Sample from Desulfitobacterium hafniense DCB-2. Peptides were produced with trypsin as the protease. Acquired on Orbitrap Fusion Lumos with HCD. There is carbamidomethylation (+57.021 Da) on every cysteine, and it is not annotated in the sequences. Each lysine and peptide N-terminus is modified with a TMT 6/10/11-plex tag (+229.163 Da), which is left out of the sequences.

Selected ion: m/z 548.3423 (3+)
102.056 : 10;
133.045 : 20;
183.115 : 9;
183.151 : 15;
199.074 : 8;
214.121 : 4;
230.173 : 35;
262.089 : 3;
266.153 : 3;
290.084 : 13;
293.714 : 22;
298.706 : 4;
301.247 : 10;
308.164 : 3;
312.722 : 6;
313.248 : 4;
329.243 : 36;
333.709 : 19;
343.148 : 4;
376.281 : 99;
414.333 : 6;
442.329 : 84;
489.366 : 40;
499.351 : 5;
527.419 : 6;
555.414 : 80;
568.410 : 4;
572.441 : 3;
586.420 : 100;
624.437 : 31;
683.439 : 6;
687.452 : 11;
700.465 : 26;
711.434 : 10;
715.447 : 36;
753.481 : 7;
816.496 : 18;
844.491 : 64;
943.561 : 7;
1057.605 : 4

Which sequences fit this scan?
1. VIICEVNPIK (99%)

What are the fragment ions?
{"y(1)": 376.281, "y(2)": 489.366, "y(3)": 586.420, "y(3)^2": 293.714, "y(4)": 700.465, "b(1)": 329.243, "b(2)": 442.329, "b(3)": 555.414, "b(4)": 715.447, "b(5)": 844.491, "b(6)": 943.561, "b(7)": 1057.605, "y(3)-18": 568.410, "y(4)-17": 683.439, "a(1)": 301.247, "a(2)": 414.333, "a(3)": 527.419, "a(4)": 687.452, "a(5)": 816.496, "VN internal": 214.121, "CE-28 internal": 262.089, "CE internal": 290.084, "imm(E)": 102.056, "imm(C(cam))": 133.045, "whole tag": 230.173}

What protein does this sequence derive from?
Adenosylhomocysteinase (ahcY, B8G010), residues 244 to 253.

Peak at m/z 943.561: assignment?
At m/z 943.561 the ion is b(6), which denotes the first 6 residues (VIICEV), charge 1+.

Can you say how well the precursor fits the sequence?
Calc. m/z 548.3371, error +9.6 ppm.